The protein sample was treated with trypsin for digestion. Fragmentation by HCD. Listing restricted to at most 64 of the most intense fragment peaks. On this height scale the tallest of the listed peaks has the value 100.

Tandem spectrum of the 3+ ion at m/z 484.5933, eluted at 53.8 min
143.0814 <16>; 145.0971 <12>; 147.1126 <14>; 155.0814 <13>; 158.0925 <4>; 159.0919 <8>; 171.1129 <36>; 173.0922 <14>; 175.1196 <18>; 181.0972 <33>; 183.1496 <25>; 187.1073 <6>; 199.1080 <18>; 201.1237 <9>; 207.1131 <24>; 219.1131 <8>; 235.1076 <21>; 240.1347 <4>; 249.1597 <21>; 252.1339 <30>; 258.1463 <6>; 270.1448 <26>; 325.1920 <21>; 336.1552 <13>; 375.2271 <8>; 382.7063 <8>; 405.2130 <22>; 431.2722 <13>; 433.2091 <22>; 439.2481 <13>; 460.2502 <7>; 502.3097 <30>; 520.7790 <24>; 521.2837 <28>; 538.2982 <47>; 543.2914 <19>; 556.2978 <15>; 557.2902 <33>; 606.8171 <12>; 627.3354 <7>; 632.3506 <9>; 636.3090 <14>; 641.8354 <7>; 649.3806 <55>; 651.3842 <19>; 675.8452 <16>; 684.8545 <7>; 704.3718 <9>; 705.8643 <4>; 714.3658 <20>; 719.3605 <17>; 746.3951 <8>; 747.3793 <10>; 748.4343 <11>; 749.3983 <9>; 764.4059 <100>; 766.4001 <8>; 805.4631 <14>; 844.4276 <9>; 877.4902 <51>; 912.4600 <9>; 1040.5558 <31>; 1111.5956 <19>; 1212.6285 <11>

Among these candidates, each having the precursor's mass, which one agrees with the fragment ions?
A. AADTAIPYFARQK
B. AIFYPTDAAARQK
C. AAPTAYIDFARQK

AAPTAYIDFARQK, candidate C. Matched ions (b and y): 6 for A, 3 for B and 17 for C.

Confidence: high
Fragment annotation:
y1: 147.1126
y3: 431.2722
y4: 502.3097
y5: 649.3806
y5++: 325.1920
y6: 764.4059
y6++: 382.7063
y7: 877.4902
y7++: 439.2481
y8: 1040.5558
y8++: 520.7790
y9: 1111.5956
y9++: 556.2978
y10: 1212.6285
y10++: 606.8171
b2: 143.0814
b3: 240.1347
y2-NH3: 258.1463
y5-NH3: 632.3506
y6-H2O: 746.3951
y6-NH3: 747.3793
internal-TA-CO: 145.0971
internal-TA-H2O: 155.0814
internal-PT-CO: 171.1129
internal-TA: 173.0922
internal-PT-H2O: 181.0972
internal-PT: 199.1080
internal-AY-CO: 207.1131
internal-FA: 219.1131
internal-AY: 235.1076
internal-APT-H2O: 252.1339
internal-APT: 270.1448
internal-TAY: 336.1552
internal-PTAY: 433.2091
y8++ 13C: 521.2837